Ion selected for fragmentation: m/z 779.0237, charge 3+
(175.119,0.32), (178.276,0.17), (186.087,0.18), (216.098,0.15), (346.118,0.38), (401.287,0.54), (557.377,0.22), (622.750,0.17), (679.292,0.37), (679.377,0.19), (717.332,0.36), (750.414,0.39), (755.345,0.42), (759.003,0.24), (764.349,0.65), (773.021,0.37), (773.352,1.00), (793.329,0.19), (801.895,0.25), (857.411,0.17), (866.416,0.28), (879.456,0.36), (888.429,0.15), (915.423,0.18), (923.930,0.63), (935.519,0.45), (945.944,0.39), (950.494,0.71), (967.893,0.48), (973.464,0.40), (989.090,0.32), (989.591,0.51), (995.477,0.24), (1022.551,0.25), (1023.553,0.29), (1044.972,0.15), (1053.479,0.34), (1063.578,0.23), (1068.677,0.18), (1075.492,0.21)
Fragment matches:
mz,ion
175.12,y1 +R
401.29,y3 +LL
679.38,y5 +YD
750.41,y6 +A
879.46,y7 +E
950.49,y8 +A
1063.58,y9 +I
888.43,y15++
945.94,y16++ +D
995.48,y17++ +V
1075.49,y18++ +C[Carbamidomethyl]
717.33,y18+++
755.35,y19+++ +N
186.09,b2 +AN
346.12,b3 +C[Carbamidomethyl]
773.02,prec-H2O+++
773.35,prec-NH3+++
Proposed peptide: ANC[Carbamidomethyl]VDEITPSFIAEAYDLLR + a calcium ion in place of two protons (+37.947 Da) (site open)
Estimated confidence: high, 90%
Taxon: Saccharomyces cerevisiae
Measured neutral mass: 2334.049 Da

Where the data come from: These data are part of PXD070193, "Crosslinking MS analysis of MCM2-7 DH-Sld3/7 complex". This one is from Saccharomyces cerevisiae. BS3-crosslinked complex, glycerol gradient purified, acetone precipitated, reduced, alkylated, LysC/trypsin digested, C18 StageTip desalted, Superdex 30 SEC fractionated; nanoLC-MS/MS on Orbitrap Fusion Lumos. Conditions of this sample: run type: fraction series; material: purified MCM2-7 double hexamer-Sld3/Sld7 protein complex; treatment: BS3 crosslinking; dose: 5 mM BS3; extract: tryptic peptides, size exclusion enriched crosslinked peptides; fraction: SEC fraction 7. Proteolysis: trypsin. For these measurements the instrument was Orbitrap Fusion Lumos.